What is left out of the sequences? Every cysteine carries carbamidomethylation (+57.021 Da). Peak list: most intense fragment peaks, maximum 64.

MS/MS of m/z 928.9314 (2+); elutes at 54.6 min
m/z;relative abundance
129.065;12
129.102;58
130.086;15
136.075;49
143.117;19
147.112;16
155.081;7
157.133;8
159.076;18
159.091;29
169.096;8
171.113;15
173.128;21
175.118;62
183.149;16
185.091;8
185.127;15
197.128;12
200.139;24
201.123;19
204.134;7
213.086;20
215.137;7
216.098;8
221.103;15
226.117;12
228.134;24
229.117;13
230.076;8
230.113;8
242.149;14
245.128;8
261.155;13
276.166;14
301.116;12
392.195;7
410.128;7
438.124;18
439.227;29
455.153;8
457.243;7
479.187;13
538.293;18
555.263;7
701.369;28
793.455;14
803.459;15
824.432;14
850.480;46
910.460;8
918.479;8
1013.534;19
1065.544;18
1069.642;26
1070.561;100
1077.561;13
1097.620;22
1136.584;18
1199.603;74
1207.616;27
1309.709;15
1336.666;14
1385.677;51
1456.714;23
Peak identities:
- 175.118: y1 +R
- 276.166: y2 +T
- 439.227: y3 +Y
- 538.293: y4 +V
- 793.455: y7 +GVV
- 850.480: y8 +G
- 1013.534: y9 +Y
- 1070.561: y10 +G
- 1199.603: y11 +E
- 1385.677: y12 +W
- 1456.714: y13 +A
- 455.153: b5-17
- 230.076: int. ND
- 301.116: int. NDA
- 136.075: immonium Y
- 159.091: immonium W
Leading candidate: GNNDAWEGYGGVVVYTR
Estimated confidence: 99%
Not ruled out: none close
Modifications: none
Chemical formula: C82H117N23O27
Monoisotopic mass: 1855.8489 Da
Explained intensity: 43%
Neutral mass: 1855.848 Da
Order taken from the database: G1-D4, G11-V13

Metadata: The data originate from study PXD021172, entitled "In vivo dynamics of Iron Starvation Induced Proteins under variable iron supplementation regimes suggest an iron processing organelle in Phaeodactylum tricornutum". Sample: Phaeodactylum tricornutum. The sample: material: cells. Protease: trypsin. Data acquired on Q Exactive Plus.